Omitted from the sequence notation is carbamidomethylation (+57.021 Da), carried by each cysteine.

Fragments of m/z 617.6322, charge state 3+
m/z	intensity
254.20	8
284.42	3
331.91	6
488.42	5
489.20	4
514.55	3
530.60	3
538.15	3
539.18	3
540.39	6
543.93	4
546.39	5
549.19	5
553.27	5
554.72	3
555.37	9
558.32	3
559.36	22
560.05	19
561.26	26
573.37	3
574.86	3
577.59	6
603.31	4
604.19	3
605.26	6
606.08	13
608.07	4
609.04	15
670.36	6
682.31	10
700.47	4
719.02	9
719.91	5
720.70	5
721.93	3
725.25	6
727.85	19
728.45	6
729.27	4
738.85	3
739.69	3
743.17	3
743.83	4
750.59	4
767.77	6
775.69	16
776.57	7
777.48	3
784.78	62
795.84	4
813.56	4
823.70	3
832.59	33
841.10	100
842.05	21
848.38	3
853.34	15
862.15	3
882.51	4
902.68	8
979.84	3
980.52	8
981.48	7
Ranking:
  GLIY(ph)INGS(ph)LRTLENK (confidence 70%)
  GLIY(ph)INGSLRT(ph)LENK (confidence 20%)
Positional isomers that this scan does not fully resolve.
Measured neutral mass: 1849.875 Da
Matched peaks (first sequence): 606.08 [y10++] | 784.78 [y12++] | 841.10 [y13++] | 561.26 [y13+++] | 853.34 [b14++] | 682.31 [b12-H3PO4++] | 775.69 [y12-H2O++ or y12-NH3++]

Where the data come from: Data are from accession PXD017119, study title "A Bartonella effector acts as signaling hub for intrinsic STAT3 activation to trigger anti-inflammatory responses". The sample was obtained from Mus musculus. Conditions of this sample: strain: JAWS II; extract: TiO2 phosphopeptide enrichment. Acquired on LTQ Orbitrap Elite. Low-resolution MS/MS; allow 0.5 m/z on fragment masses.